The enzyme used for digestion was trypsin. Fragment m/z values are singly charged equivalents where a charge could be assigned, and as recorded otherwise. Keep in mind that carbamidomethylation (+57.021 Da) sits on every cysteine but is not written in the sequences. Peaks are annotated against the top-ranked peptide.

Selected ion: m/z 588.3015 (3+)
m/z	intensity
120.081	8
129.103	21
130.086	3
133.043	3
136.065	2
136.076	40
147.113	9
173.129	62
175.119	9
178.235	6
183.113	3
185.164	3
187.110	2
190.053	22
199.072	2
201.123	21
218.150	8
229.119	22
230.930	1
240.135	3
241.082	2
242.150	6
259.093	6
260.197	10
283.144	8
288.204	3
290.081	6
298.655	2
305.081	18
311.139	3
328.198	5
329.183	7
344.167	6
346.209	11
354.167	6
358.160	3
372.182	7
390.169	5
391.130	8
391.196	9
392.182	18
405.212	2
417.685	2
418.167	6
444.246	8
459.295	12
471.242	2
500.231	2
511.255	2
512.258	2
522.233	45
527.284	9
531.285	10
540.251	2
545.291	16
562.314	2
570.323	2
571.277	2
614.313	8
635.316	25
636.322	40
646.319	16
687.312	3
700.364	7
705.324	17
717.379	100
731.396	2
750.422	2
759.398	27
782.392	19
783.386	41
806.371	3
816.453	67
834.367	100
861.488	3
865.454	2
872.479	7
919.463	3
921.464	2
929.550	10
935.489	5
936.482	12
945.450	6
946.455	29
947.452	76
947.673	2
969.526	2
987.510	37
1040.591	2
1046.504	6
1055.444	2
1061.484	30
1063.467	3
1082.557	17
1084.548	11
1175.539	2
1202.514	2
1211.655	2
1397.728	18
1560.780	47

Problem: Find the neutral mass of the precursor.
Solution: Applying (m/z − 1.00728) × 3 yields 1761.883 Da.

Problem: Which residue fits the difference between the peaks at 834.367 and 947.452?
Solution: Gap of 113.085 observed, consistent with residue mass 113.084 for leucine or isoleucine (L/I).

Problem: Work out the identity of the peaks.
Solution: 717.379 -> y6; 834.367 -> b7; 947.452 -> b8; 816.453 -> y7; 129.103 -> y1-H2O; 201.123 -> y2-NH3; 705.324 -> b6; 545.291 -> b5; 459.295 -> y4; 346.209 -> y3; 147.113 -> y1; 527.284 -> b5-H2O; 218.150 -> y2; 444.246 -> b4; 391.130 -> int(TCE); 329.183 -> y3-NH3; 1046.504 -> b9; 328.198 -> y3-H2O; 358.160 -> int(VEE); 133.043 -> C(cam) immonium; 806.371 -> a7; 687.312 -> b6-H2O; 130.086 -> y1-NH3; 570.323 -> y5-H2O; 471.242 -> int(ELVE); 417.685 -> b7^2; 500.231 -> int(EELQ)

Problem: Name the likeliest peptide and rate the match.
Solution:
- KTDVTCELVEELQAK	near certain

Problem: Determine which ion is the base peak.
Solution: The ion y6 gives the peak at m/z 717.379; it corresponds to the last 6 residues (EELQAK), charge 1+.